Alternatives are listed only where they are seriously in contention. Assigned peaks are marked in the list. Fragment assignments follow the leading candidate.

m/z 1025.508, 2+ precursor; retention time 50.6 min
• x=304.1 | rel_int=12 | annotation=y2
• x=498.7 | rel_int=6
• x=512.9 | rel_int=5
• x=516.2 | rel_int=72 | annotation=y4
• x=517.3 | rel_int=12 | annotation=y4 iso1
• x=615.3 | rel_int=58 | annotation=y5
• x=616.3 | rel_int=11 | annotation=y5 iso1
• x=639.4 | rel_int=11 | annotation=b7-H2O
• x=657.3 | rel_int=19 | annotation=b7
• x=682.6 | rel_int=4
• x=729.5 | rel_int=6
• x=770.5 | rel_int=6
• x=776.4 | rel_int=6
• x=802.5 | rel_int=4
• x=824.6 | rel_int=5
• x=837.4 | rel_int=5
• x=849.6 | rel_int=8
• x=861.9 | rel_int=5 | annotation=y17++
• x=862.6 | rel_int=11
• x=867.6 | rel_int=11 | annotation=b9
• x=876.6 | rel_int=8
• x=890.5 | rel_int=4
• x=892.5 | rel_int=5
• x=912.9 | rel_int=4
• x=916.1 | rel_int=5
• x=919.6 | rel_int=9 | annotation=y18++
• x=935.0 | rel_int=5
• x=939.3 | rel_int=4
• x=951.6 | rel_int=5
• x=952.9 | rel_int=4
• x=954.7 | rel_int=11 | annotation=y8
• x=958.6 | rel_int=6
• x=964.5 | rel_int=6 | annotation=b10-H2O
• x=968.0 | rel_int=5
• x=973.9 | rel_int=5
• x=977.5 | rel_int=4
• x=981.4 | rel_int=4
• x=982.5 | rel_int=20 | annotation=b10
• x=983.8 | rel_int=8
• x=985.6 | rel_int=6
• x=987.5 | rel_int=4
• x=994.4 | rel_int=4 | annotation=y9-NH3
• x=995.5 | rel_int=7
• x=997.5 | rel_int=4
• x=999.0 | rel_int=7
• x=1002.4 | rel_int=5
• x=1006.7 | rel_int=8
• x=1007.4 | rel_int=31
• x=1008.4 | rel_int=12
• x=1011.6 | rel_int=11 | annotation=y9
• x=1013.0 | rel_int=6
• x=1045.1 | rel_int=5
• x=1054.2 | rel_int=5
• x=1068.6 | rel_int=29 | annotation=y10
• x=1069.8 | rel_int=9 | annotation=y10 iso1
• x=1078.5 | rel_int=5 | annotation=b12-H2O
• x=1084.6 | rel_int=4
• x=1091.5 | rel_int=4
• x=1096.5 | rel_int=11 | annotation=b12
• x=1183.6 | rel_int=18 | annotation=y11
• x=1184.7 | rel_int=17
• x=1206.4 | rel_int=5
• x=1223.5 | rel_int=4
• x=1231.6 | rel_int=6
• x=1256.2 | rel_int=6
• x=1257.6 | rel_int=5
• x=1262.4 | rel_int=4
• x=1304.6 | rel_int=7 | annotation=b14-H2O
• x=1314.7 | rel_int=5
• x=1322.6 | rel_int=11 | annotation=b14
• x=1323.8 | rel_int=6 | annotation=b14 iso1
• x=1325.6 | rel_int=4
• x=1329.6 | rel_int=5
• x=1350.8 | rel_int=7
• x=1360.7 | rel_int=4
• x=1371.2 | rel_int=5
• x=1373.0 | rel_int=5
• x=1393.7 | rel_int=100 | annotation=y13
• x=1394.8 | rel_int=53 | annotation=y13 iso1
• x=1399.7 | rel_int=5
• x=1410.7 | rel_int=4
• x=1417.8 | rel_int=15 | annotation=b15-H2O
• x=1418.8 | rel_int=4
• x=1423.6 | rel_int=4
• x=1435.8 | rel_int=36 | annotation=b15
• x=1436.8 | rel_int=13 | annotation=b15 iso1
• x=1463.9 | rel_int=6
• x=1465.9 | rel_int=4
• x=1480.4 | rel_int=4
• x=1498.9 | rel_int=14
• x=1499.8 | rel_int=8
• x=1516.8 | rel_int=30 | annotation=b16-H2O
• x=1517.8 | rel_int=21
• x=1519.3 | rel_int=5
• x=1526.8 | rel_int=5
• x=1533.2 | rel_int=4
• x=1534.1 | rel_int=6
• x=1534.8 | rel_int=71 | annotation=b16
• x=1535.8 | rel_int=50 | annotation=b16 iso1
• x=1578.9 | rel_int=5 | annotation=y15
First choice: VLDGSGQPIDGGPEIVPDER - 0.99
PTMs: none; Share of listed intensity explained: 63%; Cleavages seen: 12 of 19; Stretches of unproven order: V1-L2, G4-S5, G6-Q7, P8-I9, P13-E14, P17-D18, E19-R20

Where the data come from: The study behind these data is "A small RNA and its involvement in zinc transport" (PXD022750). The sample was obtained from Haloferax volcanii. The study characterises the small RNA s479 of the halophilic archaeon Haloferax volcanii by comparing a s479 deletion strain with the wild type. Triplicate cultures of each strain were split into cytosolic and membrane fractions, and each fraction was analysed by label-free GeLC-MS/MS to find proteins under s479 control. Recorded for this sample: strain: H66; genotype: wild type; material: cells; extract: cytosolic fraction; medium: Hv-Ca medium with uracil; time: exponential phase (OD650 0.6-0.74). The peptides result from digestion with trypsin. Instrument used: LTQ Orbitrap Velos. Fragmentation used: CID. The fragment scans are low resolution (about ±0.5 m/z).